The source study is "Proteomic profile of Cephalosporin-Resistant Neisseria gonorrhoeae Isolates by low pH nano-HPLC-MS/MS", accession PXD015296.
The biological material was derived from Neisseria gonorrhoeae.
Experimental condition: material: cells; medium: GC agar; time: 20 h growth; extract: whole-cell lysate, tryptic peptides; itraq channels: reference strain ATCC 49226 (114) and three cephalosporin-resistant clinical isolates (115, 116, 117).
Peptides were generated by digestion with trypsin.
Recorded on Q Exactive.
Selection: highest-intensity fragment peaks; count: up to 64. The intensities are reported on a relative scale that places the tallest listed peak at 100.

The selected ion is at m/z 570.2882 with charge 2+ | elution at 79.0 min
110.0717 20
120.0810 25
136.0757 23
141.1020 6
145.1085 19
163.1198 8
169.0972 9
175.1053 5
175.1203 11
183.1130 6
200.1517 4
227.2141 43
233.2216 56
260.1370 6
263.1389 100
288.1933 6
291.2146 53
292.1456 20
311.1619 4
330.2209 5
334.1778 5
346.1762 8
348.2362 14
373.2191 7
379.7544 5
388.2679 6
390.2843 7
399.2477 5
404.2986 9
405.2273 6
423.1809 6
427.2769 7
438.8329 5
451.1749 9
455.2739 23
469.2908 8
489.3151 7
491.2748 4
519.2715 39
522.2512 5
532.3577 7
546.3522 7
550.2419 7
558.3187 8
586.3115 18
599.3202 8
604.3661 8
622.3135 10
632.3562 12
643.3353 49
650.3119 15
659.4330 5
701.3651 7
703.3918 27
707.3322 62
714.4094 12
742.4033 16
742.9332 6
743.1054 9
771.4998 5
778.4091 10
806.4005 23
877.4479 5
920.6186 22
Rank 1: [+144.1021]-M[+15.9949]LNMGVAPF
Certainty: secure, 99%
Mods: an iTRAQ 4-plex tag on the N-terminus and oxidation on M1 | Molecular formula: C48[13C]3H82N11[15N]O13S2 | Calculated monoisotopic mass: 1138.5637 Da | Mass error: -1.6 ppm | Matched intensity: 46% | Termini: one end was not made by the enzyme
Identified fragments: 120.0810 -> immonium F | 145.1085 -> whole tag | 263.1389 -> y2 | 292.1456 -> b1 | 334.1778 -> y3 | 405.2273 -> b2 | 455.2739 -> b3-CH4SO | 491.2748 -> a3 | 519.2715 -> b3 | 586.3115 -> b4-CH4SO | 622.3135 -> a4 | 643.3353 -> b5-CH4SO | 650.3119 -> b4 | 707.3322 -> b5 | 742.4033 -> b6-CH4SO | 778.4091 -> a6 | 806.4005 -> b6 | 877.4479 -> b7